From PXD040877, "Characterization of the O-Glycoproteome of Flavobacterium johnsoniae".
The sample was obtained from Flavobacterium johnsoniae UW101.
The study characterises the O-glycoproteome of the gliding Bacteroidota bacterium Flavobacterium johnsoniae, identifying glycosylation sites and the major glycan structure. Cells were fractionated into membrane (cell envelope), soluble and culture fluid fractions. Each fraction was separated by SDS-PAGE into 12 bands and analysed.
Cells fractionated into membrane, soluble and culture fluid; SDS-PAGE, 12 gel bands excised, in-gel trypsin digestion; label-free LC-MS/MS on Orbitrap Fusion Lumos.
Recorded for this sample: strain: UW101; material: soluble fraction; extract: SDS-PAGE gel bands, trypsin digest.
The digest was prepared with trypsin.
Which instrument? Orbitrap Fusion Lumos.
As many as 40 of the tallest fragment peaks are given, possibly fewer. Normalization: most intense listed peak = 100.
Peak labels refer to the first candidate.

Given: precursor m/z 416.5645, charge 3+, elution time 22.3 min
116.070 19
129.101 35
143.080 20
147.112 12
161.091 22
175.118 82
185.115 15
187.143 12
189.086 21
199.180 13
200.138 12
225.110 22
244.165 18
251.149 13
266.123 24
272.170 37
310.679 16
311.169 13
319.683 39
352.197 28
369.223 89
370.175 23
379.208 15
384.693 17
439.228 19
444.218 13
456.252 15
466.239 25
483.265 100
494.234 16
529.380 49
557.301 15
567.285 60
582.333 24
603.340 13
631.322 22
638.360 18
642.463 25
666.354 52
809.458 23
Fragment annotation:
a2: 161.091
y1: 175.118
y3^2: 185.115
b2: 189.086
IH internal: 251.149
HQ internal: 266.123
y2: 272.170
VNP internal: 311.169
y3-NH3: 352.197
y3: 369.223
IHQ internal: 379.208
b4: 439.228
y4-NH3: 466.239
y4: 483.265
b5: 567.285
y5: 582.333
a6: 638.360
b6: 666.354
y7: 809.458
Best hit: STIHQVVNPPR
Reliability: 0.99
Mods: none
Formula: C54H90N18O16
Error: -5.2 ppm
Share of listed intensity explained: 61%
Protein match: 2OG-Fe(II) oxygenase (Fjoh_2839, A5FG14)
Residues: 248-258
Measured neutral mass: 1246.672 Da